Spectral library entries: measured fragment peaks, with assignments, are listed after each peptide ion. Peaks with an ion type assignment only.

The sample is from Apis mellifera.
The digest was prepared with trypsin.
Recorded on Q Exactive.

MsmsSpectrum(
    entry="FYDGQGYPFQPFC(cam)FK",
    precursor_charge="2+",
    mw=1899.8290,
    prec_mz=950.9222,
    peak_list=[(698.330, 1000, "y5"), (1070.514, 567, "y8"), (136.076, 314, "immonium Y"), (283.144, 285, "a2"), (120.081, 248, "immonium F"), (373.189, 199, "internal PFQ"), (454.212, 194, "y3"), (405.160, 177, "internal PFC(cam)"), (809.368, 168, "y6-NH3"), (217.133, 96, "internal PF-CO"), (601.278, 69, "y4"), (129.103, 62, "y1-H2O"), (245.128, 52, "internal PF"), (147.113, 51, "y1"), (426.165, 46, "b3"), (1053.477, 44, "y8-NH3"), (226.119, 35, "internal QP"), (294.182, 35, "y2"), (243.111, 33, "internal GQG"), (311.137, 32, "b2"), (301.115, 30, "internal DGQ"), (130.087, 28, "y1-NH3")]
)
P(correct): 99%

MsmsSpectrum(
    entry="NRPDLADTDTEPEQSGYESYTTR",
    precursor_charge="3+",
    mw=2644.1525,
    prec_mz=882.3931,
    peak_list=[(1228.541, 1000, "b11"), (1417.631, 680, "y12"), (976.442, 570, "y8"), (1063.474, 533, "y9"), (998.473, 507, "b9"), (1200.544, 458, "a11"), (782.377, 416, "b7"), (756.348, 262, "y6"), (175.119, 227, "y1"), (1191.526, 156, "y10"), (627.311, 130, "y5"), (596.313, 128, "b5"), (667.352, 118, "b6"), (483.233, 114, "b4"), (919.414, 98, "y7"), (136.076, 94, "immonium Y"), (1082.488, 80, "b10-NH3")]
)
P(correct): 99%